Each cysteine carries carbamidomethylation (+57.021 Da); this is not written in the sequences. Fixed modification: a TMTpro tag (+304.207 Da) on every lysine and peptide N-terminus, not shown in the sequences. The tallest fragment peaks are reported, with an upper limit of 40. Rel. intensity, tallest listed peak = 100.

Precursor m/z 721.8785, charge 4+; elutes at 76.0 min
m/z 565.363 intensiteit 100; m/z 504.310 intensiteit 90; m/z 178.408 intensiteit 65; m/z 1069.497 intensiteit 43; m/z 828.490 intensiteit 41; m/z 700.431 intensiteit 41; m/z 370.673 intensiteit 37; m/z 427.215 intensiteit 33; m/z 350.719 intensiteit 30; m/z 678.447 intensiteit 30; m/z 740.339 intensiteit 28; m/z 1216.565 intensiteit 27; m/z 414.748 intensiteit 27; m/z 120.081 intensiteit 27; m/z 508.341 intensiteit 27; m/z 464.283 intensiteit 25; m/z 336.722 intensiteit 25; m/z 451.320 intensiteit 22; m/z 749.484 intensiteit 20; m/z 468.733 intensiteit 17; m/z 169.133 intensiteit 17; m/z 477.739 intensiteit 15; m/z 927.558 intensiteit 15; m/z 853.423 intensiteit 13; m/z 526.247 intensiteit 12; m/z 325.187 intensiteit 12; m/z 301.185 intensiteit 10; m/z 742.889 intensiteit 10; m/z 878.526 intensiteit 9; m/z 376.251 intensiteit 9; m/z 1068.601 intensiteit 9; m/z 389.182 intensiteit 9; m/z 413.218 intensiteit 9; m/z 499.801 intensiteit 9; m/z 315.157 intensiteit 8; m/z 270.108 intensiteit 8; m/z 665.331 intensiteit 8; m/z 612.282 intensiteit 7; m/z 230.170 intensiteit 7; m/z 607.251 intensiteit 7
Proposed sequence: AQPVQVAEGSEPDGFW(+3.99)EALGGK, probability 0.90
Formula: C116[13C]14H200N28[15N]4O41
Calculated mass: 2883.4900 Da
Explained intensity: 50%
Bonds covered: 13 of 21
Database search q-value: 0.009
Protein match: Gelsolin (GSN, P06396)
Ions assigned: imm F (120.08), int. PDG (270.11), int. QPV (325.19), b1 (376.25), y1 (451.32), b2 (504.31), y2 (508.34), y3 (565.36), int. PDGFW(+3.99) (607.25), y4 (678.45), b4 (700.43), y11^2 (742.89), y5 (749.48), b5 (828.49), y6 (878.53), b6 (927.56), y7 (1068.60)

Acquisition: Origin (species): Homo sapiens. Sample conditions: strain: HCT116; material: cell lysate; extract: soluble fraction after 48-58 °C heat gradient; multiplexed treatments: water control, O-acetyl-ADP-ribose, ADP-ribose, nicotinamide, NAD, AMP (1 mM each). enzyme=trypsin. The spectra come from Orbitrap Fusion Lumos, and fragmentation was by HCD.